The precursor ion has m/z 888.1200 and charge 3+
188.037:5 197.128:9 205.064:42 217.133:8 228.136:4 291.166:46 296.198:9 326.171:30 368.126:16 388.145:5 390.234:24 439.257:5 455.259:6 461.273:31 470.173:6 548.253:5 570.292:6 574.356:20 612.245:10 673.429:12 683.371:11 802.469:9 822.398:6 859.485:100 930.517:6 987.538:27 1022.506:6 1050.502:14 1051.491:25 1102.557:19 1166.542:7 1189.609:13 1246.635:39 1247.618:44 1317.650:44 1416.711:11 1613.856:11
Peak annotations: 859.485 -> y9, 291.166 -> y3, 1317.650 -> y15, 205.064 -> b2, 1246.635 -> b11, 461.273 -> y5, 326.171 -> PLD internal, 987.538 -> y11, 390.234 -> y4, 574.356 -> y6, 1102.557 -> y12, 368.126 -> b3, 1050.502 -> b9, 1189.609 -> y13, 673.429 -> y7, 683.371 -> PFPLDL internal, 1416.711 -> b13, 612.245 -> b5, 296.198 -> PVV internal, 197.128 -> PV internal, 802.469 -> y8, 822.398 -> b7, 930.517 -> y10, 570.292 -> PFPLD internal, 1022.506 -> a9, 439.257 -> PLDL internal, 548.253 -> b5-CH4SO, 228.136 -> VAG internal
Interpretation: GM[+15.9949]YPFPLDLPVVAGSDGAGEVLAVGSK - confident, 99%
Chemical formula: C120H188N28O38S
Theoretical neutral mass: 2661.3360 Da
Explained intensity: 83%
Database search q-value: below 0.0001
Organism: Sordaria macrospora
Precursor neutral mass: 2661.338 Da
Stretches of unproven order: G1-M2, P4-F5, P6-L7, D8-L9, P10-V11, G25-K27

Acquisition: Species of origin: Sordaria macrospora. Experimental condition: strain: R19027 (wild type); genotype: wild type; genome: PRJNA391581; material: mycelium; time: 7 days; medium: BMM liquid medium; method: trypsin digestion, pH 8. Enzymatic digestion was performed using trypsin.